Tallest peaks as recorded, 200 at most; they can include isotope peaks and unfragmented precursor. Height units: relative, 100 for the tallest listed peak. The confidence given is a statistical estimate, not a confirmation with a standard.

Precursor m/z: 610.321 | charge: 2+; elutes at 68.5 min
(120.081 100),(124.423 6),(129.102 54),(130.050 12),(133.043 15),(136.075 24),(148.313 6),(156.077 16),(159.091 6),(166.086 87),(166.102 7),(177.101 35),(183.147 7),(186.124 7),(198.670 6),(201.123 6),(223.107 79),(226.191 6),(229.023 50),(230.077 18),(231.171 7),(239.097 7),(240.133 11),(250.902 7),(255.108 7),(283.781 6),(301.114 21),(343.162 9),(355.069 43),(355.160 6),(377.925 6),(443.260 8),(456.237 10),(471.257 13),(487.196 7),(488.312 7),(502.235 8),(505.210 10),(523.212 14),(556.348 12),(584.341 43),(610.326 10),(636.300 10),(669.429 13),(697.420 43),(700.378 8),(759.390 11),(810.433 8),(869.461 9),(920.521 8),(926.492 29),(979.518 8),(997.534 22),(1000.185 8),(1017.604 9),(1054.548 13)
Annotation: y1+ 166.086, y2+ 223.107, y6+ 523.212, y7+ 636.300, b4+ 471.257, b5+ 584.341, b6+ 697.420, b8+ 869.461, b9+ 926.492, b10+ 997.534, b11+ 1054.548, y6-H2O+ 505.210, b2-H2O+ 240.133, b3-NH3+ 355.160, b10-H2O+ 979.518, a4+ 443.260, a5+ 556.348, a6+ 669.429, GDG internal 230.077, GDGA internal 301.114, ENV internal 343.162, Imm-F 120.081
Sequence: KENVLIGDGAGF 0.99
Formula: C54H86N14O18
Monoisotopic mass: 1218.6245 Da
Explained intensity: 57%
Bonds covered: 7 of 11
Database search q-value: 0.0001
Protein match: Medium-chain specific acyl-CoA dehydrogenase, mitochondrial (ACADM, P11310)
Protein positions: 259-270
Protein's organism: Homo sapiens
Residues the ladder does not order: K1-V4, G7-D8

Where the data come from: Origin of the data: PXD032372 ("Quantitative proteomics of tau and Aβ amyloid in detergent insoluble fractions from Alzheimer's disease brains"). Source organism: Homo sapiens. Sample details: material: frontal cortex; clinical group: Alzheimer's disease. Proteolytic enzyme: Lys-N. Tandem mass spectra were obtained on Orbitrap Eclipse by means of HCD fragmentation.